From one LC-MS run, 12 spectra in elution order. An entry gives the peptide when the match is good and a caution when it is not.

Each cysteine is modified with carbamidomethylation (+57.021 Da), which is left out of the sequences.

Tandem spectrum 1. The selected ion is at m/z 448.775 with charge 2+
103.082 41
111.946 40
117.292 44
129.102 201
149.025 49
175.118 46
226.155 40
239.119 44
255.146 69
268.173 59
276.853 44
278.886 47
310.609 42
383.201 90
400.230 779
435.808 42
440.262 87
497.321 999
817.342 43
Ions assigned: 175.12: y1, 226.16: internal-PK, 255.15: y2-NH3, 268.17: b2-NH3, 383.20: b3-NH3, 400.23: b3, 440.26: precursor-NH3^2, 497.32: y4
Assignment: RKDPKPR
Reliability: 75%
Next best: none

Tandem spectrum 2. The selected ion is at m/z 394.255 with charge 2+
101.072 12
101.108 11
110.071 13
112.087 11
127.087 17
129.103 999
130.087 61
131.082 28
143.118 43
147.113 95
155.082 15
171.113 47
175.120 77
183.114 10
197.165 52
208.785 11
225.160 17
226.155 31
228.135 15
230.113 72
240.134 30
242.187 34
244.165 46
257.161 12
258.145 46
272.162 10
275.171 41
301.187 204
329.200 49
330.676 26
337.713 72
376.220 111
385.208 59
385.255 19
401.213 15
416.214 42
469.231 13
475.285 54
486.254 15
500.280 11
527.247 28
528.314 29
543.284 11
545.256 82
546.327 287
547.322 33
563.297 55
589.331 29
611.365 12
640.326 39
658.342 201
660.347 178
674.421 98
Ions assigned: 101.07: imm(Q), 101.11: imm(K), 129.10: y1-H2O, 130.09: y1-NH3, 147.11: y1, 225.16: b2-NH3, 242.19: b2, 257.16: y2-H2O, 258.15: y2-NH3, 272.16: internal-AVT, 275.17: y2, 329.20: y6-NH3^2, 337.71: y6^2, 376.22: y3, 385.26: precursor-H2O^2, 475.29: y4, 528.31: y5-H2O, 546.33: y5, 674.42: y6
Assignment: IKAVTQK
Reliability: 99%
Next best: none
Modifications: none | Share of listed intensity explained: 57% | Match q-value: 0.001
Probably co-isolated: KLEDGPK [z=2] - 244.17: y2, 301.19: y3, 416.21: y4, 486.25: b4, 545.26: y5, 658.34: y6

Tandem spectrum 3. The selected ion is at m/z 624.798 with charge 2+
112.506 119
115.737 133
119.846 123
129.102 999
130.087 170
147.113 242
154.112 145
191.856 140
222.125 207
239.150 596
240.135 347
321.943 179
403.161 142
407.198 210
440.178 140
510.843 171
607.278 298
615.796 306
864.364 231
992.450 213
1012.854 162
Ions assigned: 129.10: y1-H2O, 130.09: y1-NH3, 147.11: y1, 239.15: b2-H2O, 240.14: b2-NH3, 407.20: y3, 607.28: y5, 615.80: precursor-H2O^2, 992.45: y9
Assignment: QKQAADAEMEK
Reliability: 99%
Next best: none
Modifications: none | Share of listed intensity explained: 64% | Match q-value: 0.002 | Organism: Homo sapiens

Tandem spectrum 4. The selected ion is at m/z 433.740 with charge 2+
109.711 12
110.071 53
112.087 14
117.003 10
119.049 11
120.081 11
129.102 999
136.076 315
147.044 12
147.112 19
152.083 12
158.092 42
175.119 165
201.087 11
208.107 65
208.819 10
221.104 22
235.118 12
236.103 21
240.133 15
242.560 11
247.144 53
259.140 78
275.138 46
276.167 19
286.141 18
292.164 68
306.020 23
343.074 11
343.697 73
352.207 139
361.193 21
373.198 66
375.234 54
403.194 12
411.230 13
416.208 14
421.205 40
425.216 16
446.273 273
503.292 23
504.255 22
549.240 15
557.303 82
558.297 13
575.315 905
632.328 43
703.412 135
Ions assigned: 112.09: imm(R-NH3), 136.08: imm(Y), 158.09: y1-NH3, 175.12: y1, 201.09: internal-EA, 259.14: y2-NH3, 275.14: b2-NH3, 276.17: y2, 292.16: b2, 343.70: y6-NH3^2, 352.21: y6^2, 375.23: y3, 403.19: b3-H2O, 421.21: b3, 446.27: y4, 557.30: y5-H2O, 575.32: y5, 703.41: y6
Assignment: YKEAVTR
Reliability: 99%
Next best: none
Modifications: none | Share of listed intensity explained: 60% | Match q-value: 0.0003 | Organism: Homo sapiens

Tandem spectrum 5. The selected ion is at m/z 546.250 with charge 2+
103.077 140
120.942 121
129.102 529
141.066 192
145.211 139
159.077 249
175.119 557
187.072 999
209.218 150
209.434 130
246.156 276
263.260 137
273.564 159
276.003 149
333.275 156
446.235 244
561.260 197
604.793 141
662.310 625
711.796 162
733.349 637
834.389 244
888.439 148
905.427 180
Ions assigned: 159.08: a2, 175.12: y1, 187.07: b2, 246.16: y2, 446.24: y4, 561.26: y5, 662.31: y6, 733.35: y7, 834.39: y8, 905.43: y9
Assignment: GEATATDAEAR
Reliability: 99%
Next best: none
Modifications: none | Share of listed intensity explained: 63% | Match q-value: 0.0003 | Organism: Homo sapiens

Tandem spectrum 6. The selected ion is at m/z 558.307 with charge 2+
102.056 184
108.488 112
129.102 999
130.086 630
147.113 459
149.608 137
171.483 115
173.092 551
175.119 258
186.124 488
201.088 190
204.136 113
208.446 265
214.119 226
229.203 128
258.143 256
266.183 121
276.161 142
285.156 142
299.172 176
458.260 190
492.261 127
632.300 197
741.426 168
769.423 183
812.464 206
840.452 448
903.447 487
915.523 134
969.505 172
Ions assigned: 102.06: imm(E), 129.10: y1-H2O, 130.09: y1-NH3, 147.11: y1, 173.09: a2, 201.09: b2, 258.14: y2-H2O, 458.26: y8^2, 741.43: a7, 769.42: b7, 812.46: a8, 840.45: b8, 915.52: y8, 969.51: b9
Assignment: AEAERVLAEK
Reliability: 90%
Next best: none
Modifications: none | Share of listed intensity explained: 60% | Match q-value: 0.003 | Organism: Homo sapiens

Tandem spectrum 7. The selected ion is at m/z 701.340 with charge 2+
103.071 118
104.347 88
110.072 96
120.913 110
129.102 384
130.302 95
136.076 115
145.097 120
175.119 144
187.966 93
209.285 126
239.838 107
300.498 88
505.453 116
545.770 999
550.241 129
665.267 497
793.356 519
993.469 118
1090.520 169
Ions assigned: 175.12: y1, 545.77: y9^2, 550.24: y4, 665.27: y5, 793.36: y6, 993.47: y8, 1090.52: y9
Assignment: [Gln->pyro-Glu]-QSLPSLKDSCQR
Reliability: 90%
Next best: none
Modifications: cyclisation to pyroglutamate on the N-terminus | Share of listed intensity explained: 61% | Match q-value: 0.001 | Organism: Homo sapiens

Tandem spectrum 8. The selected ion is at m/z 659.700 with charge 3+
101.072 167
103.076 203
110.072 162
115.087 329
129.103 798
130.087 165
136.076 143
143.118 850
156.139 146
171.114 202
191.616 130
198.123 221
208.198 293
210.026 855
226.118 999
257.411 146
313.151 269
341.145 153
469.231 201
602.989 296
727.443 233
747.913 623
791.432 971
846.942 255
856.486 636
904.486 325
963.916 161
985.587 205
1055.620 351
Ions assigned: 101.07: imm(Q), 143.12: a2, 171.11: b2, 313.15: internal-PQS, 341.15: internal-PEN, 727.44: y6, 747.91: y13^2, 791.43: y14^2, 846.94: y15-NH3^2, 856.49: y7, 1055.62: y9
Assignment: AVPQSPENVAKETQILPR
Reliability: 90%
Next best: none
Modifications: none | Share of listed intensity explained: 45% | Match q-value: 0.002 | Organism: Homo sapiens

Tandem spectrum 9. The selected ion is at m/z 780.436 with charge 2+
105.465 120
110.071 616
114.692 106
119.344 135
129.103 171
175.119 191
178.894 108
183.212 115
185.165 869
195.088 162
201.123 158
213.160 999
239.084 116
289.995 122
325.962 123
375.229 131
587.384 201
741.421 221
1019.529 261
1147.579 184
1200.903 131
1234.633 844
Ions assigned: 175.12: y1, 185.17: a2, 201.12: internal-IS, 213.16: b2, 375.23: y3, 587.38: y5, 1019.53: y9, 1147.58: y10, 1234.63: y11
Assignment: VLISQSTEDIVLSR
Reliability: 99%
Next best: none
Modifications: none | Share of listed intensity explained: 63% | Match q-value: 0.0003 | Organism: Homo sapiens

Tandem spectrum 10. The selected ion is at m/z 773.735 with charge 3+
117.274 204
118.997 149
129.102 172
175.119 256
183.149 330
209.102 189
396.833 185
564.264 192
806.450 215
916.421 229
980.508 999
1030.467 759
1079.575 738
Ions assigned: 175.12: y1, 564.26: b10^2, 806.45: y7, 916.42: b8, 980.51: y9, 1030.47: b9, 1079.58: y10
Assignment: TCGREQLANPIVSSGNSLFLR
Reliability: 90%
Next best: none
Modifications: only the fixed ones | Share of listed intensity explained: 73% | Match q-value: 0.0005 | Organism: Homo sapiens

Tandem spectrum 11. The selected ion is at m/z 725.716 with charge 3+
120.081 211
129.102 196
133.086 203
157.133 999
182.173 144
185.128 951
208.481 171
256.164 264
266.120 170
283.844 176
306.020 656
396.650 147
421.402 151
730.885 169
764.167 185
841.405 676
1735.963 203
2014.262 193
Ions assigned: 120.08: imm(F), 129.10: y1-H2O, 157.13: a2, 185.13: b2, 256.16: b3, 730.89: y14^2, 841.41: y7
Assignment: ALALSCVGAAVALHPESFFSK
Reliability: 60%
Next best: none

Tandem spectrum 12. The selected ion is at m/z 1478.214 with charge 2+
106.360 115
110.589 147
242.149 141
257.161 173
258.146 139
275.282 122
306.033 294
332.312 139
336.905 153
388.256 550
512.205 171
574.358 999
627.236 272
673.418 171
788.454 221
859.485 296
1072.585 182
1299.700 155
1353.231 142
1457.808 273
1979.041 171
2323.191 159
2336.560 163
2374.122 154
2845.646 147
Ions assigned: 242.15: internal-LQ, 257.16: y2-H2O, 258.15: y2-NH3, 388.26: y3, 574.36: y5, 673.42: y6, 788.45: y7, 859.49: y8, 1072.59: y10, 1457.81: y14
Assignment: [Acetyl]-SEPGGGGGEDGSAGLEVSAVQNVADVSVLQK
Reliability: 60%
Next best: none

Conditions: The biological source of the sample is Homo sapiens. Recorded for this sample: run type: fraction series; material: kidney cortex biopsy, pooled; fraction: gel slice 03. The sample was digested using trypsin. Instrument = Q Exactive HF.